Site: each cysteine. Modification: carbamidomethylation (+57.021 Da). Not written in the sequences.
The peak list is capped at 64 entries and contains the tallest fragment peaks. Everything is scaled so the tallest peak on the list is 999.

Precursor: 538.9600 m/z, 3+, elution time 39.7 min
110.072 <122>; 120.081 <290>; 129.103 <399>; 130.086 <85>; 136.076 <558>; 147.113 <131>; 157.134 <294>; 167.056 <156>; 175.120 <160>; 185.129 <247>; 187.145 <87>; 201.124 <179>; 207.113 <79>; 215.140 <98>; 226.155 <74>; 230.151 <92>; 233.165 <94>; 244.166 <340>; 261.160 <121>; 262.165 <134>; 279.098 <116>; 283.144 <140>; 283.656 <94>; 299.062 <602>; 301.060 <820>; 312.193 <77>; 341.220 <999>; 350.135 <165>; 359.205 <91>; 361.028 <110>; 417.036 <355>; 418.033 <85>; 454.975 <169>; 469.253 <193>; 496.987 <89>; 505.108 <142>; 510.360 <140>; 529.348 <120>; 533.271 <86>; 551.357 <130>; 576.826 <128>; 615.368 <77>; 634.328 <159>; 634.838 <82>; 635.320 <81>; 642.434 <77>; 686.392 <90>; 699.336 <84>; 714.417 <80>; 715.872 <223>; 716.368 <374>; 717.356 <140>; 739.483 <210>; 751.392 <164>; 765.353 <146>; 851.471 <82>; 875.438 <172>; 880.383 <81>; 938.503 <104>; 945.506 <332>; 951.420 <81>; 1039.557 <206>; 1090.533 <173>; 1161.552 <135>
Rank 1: IAYDITSHYPLPPK (confidence 0.99)
Chemical formula: C77H115N17O21; Calculated mass: 1613.8453 Da; Precursor mass error: +7.9 ppm; Matched intensity: 42%; Backbone bonds with an ion: 12 of 13; From protein: N-acetylgalactosaminyltransferase 7 (GALNT7, Q86SF2); Position in protein: 517-530; Measured neutral mass: 1613.858 Da; Order not fixed by the main ion series: Y3-D4
Assigned peaks: 110.072 -> imm H | 129.103 -> y1-H2O | 130.086 -> y1-NH3 | 136.076 -> imm Y | 147.113 -> y1 | 157.134 -> a2 | 185.129 -> b2 | 226.155 -> y2-H2O | 244.166 -> y2 | 341.220 -> y3 | 350.135 -> int AYD | 551.357 -> y5 | 576.826 -> y10^2 | 714.417 -> y6 | 715.872 -> y12^2 | 716.368 -> y12^2+i | 751.392 -> y13^2 | 851.471 -> y7 | 938.503 -> y8 | 1039.557 -> y9 | 1161.552 -> b10

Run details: Sampled organism(s): Homo sapiens. Which fragmentation method? HCD.